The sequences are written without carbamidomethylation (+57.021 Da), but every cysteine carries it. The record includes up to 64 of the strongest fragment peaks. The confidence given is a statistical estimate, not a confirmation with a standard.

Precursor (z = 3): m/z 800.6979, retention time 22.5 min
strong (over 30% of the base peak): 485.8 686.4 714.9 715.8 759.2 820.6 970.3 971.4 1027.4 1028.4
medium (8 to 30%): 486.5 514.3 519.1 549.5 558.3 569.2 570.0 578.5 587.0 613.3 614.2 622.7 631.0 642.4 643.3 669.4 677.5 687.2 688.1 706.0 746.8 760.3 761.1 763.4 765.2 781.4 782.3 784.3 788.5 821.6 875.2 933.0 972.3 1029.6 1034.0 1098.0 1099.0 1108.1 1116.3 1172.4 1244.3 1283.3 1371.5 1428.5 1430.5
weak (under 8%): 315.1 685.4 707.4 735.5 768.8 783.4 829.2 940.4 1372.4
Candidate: unknown

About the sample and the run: The proteins had been digested by trypsin. Peptide fragmentation: CID. The fragment scans are low resolution (about ±0.5 m/z).